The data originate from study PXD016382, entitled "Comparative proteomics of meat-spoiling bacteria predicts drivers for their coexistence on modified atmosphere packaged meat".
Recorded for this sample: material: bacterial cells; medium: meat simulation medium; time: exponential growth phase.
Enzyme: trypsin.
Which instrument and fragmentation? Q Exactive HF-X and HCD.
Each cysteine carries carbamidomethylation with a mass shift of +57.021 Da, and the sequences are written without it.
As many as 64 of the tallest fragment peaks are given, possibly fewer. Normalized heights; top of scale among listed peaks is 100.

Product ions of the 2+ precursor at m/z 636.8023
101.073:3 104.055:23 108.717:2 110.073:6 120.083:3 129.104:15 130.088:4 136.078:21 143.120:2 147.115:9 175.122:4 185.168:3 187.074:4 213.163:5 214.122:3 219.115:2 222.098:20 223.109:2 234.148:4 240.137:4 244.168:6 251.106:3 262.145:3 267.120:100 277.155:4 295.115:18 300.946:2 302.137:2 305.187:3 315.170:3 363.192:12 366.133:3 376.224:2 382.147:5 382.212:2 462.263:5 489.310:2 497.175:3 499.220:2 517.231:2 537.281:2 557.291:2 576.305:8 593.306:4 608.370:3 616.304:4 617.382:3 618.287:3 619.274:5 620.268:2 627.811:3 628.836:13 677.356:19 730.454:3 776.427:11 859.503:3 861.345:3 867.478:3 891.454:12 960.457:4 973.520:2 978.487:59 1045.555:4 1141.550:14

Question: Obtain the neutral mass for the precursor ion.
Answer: Neutral mass = 2 × (m/z − 1.00728) = 1271.590 Da.

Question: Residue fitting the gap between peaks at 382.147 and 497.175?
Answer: For a gap of 115.028, the match is aspartate (D), with residue mass 115.027.

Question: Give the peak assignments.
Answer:
147.115  y1
262.145  y2
363.192  y3
462.263  y4
576.305  y5
677.356  y6
776.427  y7
891.454  y8
978.487  y9
1141.550  y10
295.115  b2
382.147  b3
497.175  b4
129.104  y1-H2O
130.088  y1-NH3
267.120  a2
214.122  NV internal
223.109  YS-CO internal
251.106  YS internal
302.137  SDV internal
315.170  VTN internal
366.133  YSD internal
104.055  immonium M
136.078  immonium Y

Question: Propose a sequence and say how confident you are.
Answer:
  MYSDVTNVTDK | 0.99

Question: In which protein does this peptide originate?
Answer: LCP family protein (RAK27_09135, A0AAW9K2X6, Carnobacterium maltaromaticum), residues 29 to 39.